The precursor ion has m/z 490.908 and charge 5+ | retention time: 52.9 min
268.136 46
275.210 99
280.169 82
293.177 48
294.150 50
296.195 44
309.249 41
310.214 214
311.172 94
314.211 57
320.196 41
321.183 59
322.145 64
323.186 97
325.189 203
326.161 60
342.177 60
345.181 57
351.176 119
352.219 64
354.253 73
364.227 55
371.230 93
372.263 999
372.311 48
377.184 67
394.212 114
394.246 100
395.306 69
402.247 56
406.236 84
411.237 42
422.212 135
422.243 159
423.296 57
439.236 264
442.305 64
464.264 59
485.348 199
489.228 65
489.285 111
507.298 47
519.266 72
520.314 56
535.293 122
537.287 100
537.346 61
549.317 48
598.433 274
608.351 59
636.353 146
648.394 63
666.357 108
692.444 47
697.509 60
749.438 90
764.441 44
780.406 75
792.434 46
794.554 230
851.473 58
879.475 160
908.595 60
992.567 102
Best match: LLSGVTIAHGGVIPNINPVLLPKK (confidence 90%)
Modified residues: none | Chemical formula: C114H196N30O29 | Calculated mass: 2449.4785 Da | Protein match: Histone H2A (LOC123448093, A0A8I6WGR4) | Position in protein: 103-126 | Taxon: Hordeum vulgare | Residues whose order the peaks leave open: L1-S3, V5-I16
Labelled peaks:
268.136 46 n/a
275.210 99 y2
280.169 82 n/a
293.177 48 n/a
294.150 50 n/a
296.195 44 b3-H2O
309.249 41 n/a
310.214 214 internal VIP
311.172 94 internal NPV
314.211 57 b3
320.196 41 n/a
321.183 59 n/a
322.145 64 n/a
323.186 97 n/a
325.189 203 internal IPN
326.161 60 n/a
342.177 60 internal NIN
345.181 57 internal SGVT
351.176 119 n/a
352.219 64 n/a
354.253 73 y3-H2O
364.227 55 n/a
371.230 93 b4
372.263 999 y3
372.311 48 n/a
377.184 67 n/a
394.212 114 n/a
394.246 100 n/a
395.306 69 n/a
402.247 56 n/a
406.236 84 n/a
411.237 42 n/a
422.212 135 n/a
422.243 159 n/a
423.296 57 internal PVLL
439.236 264 internal PNIN
442.305 64 n/a
464.264 59 n/a
485.348 199 y4
489.228 65 n/a
489.285 111 n/a
507.298 47 n/a
519.266 72 n/a
520.314 56 n/a
535.293 122 n/a
537.287 100 n/a
537.346 61 n/a
549.317 48 n/a
598.433 274 y5
608.351 59 n/a
636.353 146 n/a
648.394 63 n/a
666.357 108 n/a
692.444 47 n/a
697.509 60 y6
749.438 90 n/a
764.441 44 n/a
780.406 75 n/a
792.434 46 n/a
794.554 230 y7
851.473 58 n/a
879.475 160 n/a
908.595 60 y8
992.567 102 n/a

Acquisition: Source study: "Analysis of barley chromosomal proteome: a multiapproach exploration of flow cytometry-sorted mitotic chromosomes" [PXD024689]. The analysed material came from Hordeum vulgare. The sample: strain: Morex. The protease used was trypsin. The instrument in this experiment was maXis.